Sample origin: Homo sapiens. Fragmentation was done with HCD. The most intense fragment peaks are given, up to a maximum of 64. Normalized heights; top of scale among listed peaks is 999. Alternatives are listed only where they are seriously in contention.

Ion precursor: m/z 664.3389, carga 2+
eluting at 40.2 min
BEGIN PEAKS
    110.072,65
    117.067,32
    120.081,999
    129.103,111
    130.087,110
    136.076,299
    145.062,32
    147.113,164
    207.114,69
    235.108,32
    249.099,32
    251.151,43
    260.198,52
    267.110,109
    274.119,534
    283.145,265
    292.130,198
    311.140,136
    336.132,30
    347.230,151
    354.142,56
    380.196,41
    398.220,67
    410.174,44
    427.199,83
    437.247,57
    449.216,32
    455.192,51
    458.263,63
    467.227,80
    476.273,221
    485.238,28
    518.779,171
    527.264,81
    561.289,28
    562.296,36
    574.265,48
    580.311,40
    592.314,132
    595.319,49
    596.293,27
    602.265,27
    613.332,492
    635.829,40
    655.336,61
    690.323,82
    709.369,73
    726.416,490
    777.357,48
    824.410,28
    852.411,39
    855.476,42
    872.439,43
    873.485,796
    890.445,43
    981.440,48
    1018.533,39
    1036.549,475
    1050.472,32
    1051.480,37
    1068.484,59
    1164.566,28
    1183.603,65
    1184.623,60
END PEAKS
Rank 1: GSFYFLHESLK
Probability correct: 0.99
Modified residues: none
Molecular formula: C64H90N14O17
Matched intensity: 91%
Cleavages seen: 10 of 10
From protein: Inositol polyphosphate-5-phosphatase A (INPP5A, Q14642)
Position in protein: 105-115
Protein's organism: Homo sapiens
Observed mass: 1326.663 Da
Stretches of unproven order: none
Fragment matches: imm. H 110.072, a2 117.067, imm. F 120.081, y1-H2O 129.103, y1-NH3 130.087, imm. Y 136.076, b2 145.062, y1 147.113, int. SF-CO 207.114, int. SF 235.108, int. HE-H2O 249.099, int. LH 251.151, y2 260.198, int. HE 267.110, b3-H2O 274.119, int. FY-CO 283.145, b3 292.130, int. FY 311.140, int. HES-H2O 336.132, y3 347.230, int. HES 354.142, int. LHE 380.196, int. FLH 398.220, a4 427.199, y7^2+ 437.247, b4 455.192, y4-H2O 458.263, int. LHES 467.227, y4 476.273, y8^2+ 518.779, int. FLHE 527.264, a5 574.265, y9^2+ 592.314, y5-H2O 595.319, b5 602.265, y5 613.332, y10^2+ 635.829, precursor-H2O^2+ 655.336, y6 726.416, a7 824.410, b7 852.411, y7-H2O 855.476, y7 873.485, y8-H2O 1018.533, y8 1036.549, b9-H2O 1050.472, b9-H2O iso1 1051.480, b9 1068.484